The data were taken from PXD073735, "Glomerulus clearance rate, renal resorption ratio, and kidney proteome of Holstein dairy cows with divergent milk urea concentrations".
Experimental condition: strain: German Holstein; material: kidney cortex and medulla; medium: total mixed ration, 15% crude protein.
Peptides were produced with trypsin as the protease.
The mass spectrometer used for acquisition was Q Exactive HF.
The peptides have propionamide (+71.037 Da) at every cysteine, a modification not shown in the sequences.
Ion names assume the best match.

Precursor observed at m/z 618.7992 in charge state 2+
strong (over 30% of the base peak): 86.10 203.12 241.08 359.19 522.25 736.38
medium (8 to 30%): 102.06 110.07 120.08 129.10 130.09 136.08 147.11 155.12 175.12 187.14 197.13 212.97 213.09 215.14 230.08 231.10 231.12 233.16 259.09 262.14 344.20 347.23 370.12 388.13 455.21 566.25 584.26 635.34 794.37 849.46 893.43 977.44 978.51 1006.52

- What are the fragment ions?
  y1: 147.11
y2: 262.14
y3: 359.19
y4: 522.25
y5: 635.34
y6: 736.38
y7: 849.46
y8: 978.51
b2: 259.09
b3: 388.13
y1-H2O: 129.10
y1-NH3: 130.09
b2-H2O: 241.08
b3-H2O: 370.12
b5-H2O: 584.26
a1: 102.06
a2: 231.10
internal IT-CO: 187.14
internal IT-H2O: 197.13
internal PD: 213.09
internal IT: 215.14
immonium L/I: 86.10
immonium Y: 136.08

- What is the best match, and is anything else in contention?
  #1 EEEITLYPDK, probability 0.90

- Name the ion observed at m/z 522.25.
  That's y4 at m/z 522.25, in other words the last 4 residues (YPDK), charge 1+.

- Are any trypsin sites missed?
  Missed cleavages: none.